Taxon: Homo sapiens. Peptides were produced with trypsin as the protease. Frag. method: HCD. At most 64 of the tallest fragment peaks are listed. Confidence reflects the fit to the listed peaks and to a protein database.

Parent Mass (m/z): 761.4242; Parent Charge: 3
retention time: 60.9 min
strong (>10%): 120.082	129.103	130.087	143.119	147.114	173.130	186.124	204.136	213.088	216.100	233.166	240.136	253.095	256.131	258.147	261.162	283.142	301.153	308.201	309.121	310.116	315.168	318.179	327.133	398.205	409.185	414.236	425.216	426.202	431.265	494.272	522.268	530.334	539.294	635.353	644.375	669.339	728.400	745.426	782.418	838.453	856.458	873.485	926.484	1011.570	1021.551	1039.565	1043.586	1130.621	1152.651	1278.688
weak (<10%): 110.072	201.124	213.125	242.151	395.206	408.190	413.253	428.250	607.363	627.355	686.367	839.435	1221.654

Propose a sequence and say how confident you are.
GSLFLVDHGILSGIQTNVINGK 99%

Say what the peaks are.
y1 = 147.11, y2 = 204.14, y3 = 318.18, y4 = 431.27, y5 = 530.33, y6 = 644.38, y7 = 745.43, y8 = 873.49, y10 = 1043.59, y11 = 1130.62, b3 = 258.15, b9 = 926.48, b10 = 1039.57, b11 = 1152.65, y1-H2O = 129.10, y1-NH3 = 130.09, y2-H2O = 186.12, y3-NH3 = 301.15, y4-H2O = 413.25, y4-NH3 = 414.24, y6-NH3 = 627.36, y7-NH3 = 728.40, y8-NH3 = 856.46, b3-H2O = 240.14, b10-H2O = 1021.55, b13-H2O = 1278.69, a10 = 1011.57, internal SL-CO = 173.13, internal SL = 201.12, internal TN = 216.10, internal LF-CO = 233.17, internal IQ = 242.15, internal DH = 253.10, internal LF = 261.16, internal DHG = 310.12, internal TNV = 315.17, internal VDHG = 409.19, Imm-H = 110.07, Imm-F = 120.08

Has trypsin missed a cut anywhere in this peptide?
No missed cleavages.